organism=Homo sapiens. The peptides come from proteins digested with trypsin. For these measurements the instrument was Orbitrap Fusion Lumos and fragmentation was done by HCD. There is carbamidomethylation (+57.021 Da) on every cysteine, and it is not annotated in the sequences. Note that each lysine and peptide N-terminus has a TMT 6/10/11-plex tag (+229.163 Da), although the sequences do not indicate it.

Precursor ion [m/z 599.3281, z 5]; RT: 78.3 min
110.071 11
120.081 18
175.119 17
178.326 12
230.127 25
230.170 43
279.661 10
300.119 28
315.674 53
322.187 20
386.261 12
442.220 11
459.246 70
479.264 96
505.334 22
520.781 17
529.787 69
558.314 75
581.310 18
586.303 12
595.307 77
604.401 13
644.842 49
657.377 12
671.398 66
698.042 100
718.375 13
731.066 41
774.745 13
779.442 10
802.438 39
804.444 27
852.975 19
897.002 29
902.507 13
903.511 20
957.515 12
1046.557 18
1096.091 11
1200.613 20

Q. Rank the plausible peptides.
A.
#1 REDIVDTMVFKPSDVMLVHFR, 99%

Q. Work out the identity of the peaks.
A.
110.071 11 imm H
120.081 18 imm F
175.119 17 y1
178.326 12 unknown
230.127 25 y3++
230.170 43 whole tag
279.661 10 y4++
300.119 28 PSD internal
315.674 53 b3++
322.187 20 y2
386.261 12 unknown
442.220 11 y3-NH3
459.246 70 y3
479.264 96 b6++
505.334 22 FK internal
520.781 17 b7-H2O++
529.787 69 b7++
558.314 75 y4
581.310 18 unknown
586.303 12 b8-H2O++
595.307 77 b8++
604.401 13 VFK internal
644.842 49 b9++
657.377 12 KPSD internal
671.398 66 y5
698.042 100 b14+++
718.375 13 b10++
731.066 41 b15+++
774.745 13 b16+++
779.442 10 y11++
802.438 39 y6
804.444 27 unknown
852.975 19 y12++
897.002 29 b11++
902.507 13 y13++
903.511 20 unknown
957.515 12 b6
1046.557 18 b14++
1096.091 11 b15++
1200.613 20 y10